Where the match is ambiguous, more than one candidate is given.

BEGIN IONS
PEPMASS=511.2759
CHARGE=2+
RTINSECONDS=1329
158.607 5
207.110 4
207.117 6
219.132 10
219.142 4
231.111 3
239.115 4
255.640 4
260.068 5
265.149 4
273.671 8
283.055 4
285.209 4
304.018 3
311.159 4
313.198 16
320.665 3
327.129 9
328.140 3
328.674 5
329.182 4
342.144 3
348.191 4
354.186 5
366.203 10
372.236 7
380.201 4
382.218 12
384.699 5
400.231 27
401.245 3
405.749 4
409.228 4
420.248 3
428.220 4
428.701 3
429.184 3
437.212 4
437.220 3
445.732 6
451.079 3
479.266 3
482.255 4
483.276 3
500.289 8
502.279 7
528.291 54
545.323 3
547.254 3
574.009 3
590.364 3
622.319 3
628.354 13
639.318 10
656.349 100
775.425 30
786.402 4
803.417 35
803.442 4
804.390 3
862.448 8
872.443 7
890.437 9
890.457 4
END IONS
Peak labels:
219.132: y2 +SL
366.203: y3 +F
622.319: y5 +QQ
313.198: b3 +RGV
400.231: b4 +S
528.291: b5 +Q
656.349: b6 +Q
328.674: b6^2+
803.417: b7 +F
890.457: b8 +S
445.732: b8^2+
348.191: y3-H2O
382.218: b4-H2O
255.640: b5-H2O^2+
639.318: b6-NH3
786.402: b7-NH3
872.443: b8-H2O
437.212: b8-NH3^2+
285.209: a3
372.236: a4
628.354: a6
775.425: a7
502.279: precursor-H2O^2+
Peptide matches:
1. RGVSQQFSL | high, 99%
PTMs: none
Molecular formula: C44H72N14O14
Theoretical neutral mass: 1020.5352 Da
Matched intensity: 68%
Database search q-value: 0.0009
Neutral mass: 1020.537 Da
Residues whose order the peaks leave open: R1-V3

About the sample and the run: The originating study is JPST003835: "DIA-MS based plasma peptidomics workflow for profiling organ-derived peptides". Taxonomy: Mus musculus. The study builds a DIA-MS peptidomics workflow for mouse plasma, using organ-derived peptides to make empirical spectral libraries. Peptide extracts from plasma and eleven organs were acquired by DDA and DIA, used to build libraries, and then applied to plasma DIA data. Sample details: material: plasma; extract: endogenous peptide extract. No protease step here; the peptides were measured undigested. The measurements were made on timsTOF HT.